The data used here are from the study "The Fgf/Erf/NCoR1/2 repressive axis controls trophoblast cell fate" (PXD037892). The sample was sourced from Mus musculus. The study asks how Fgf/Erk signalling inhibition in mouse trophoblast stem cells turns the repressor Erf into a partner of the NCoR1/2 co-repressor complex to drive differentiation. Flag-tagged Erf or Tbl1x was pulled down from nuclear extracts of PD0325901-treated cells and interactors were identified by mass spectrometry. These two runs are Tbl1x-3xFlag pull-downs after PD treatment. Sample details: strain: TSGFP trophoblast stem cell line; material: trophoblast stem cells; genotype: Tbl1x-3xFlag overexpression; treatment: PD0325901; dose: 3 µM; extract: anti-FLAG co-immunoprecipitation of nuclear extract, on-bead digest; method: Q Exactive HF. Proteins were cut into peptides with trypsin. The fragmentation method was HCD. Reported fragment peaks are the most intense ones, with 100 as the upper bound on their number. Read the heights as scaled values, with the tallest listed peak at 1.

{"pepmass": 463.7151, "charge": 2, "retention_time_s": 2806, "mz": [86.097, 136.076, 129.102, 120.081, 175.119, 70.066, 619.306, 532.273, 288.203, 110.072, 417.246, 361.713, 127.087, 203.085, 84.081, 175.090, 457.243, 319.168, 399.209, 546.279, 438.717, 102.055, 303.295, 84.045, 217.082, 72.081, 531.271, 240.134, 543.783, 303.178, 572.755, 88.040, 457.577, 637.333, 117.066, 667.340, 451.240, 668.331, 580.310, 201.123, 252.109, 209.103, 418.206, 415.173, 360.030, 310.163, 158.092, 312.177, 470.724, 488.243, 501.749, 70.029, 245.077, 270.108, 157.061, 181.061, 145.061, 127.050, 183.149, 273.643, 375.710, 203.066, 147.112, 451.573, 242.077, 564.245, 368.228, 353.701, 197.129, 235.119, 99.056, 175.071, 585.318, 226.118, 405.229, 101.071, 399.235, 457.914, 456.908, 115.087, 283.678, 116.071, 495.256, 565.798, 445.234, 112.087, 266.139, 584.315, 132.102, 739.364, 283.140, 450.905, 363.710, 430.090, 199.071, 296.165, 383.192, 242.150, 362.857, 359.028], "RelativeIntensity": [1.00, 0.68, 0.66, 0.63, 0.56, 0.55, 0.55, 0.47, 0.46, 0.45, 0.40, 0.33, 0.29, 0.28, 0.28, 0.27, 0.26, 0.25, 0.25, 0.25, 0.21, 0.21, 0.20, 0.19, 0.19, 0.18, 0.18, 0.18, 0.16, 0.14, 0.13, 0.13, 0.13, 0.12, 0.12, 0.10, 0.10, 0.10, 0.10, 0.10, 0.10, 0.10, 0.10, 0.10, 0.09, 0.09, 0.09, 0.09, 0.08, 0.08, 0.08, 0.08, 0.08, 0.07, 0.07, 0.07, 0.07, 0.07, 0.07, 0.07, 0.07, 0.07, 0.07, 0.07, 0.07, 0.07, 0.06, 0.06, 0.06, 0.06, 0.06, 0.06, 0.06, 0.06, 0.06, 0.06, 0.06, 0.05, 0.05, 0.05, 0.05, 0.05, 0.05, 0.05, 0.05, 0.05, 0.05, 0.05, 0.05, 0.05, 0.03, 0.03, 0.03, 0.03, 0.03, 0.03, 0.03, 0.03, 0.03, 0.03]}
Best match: GSDSYELR (99%)
Modified residues: none | Molecular formula: C38H59N11O16 | Bond coverage: 6 of 7 | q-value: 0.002 | Organism: Mus musculus | Neutral mass: 925.416 Da | Stretches of unproven order: G1-S2
Peaks accounted for:
84.05: imm. E-H2O
86.10: imm. L/I
88.04: imm. D
102.06: imm. E
112.09: imm. R-NH3
117.07: a(2)
127.05: b(2)-H2O
136.08: imm. Y
145.06: b(2)
158.09: y(1)-NH3
175.12: y(1)
242.08: b(3)-H2O
288.20: y(2)
399.24: y(3)-H2O
417.25: y(3)
580.31: y(4)
667.34: y(5)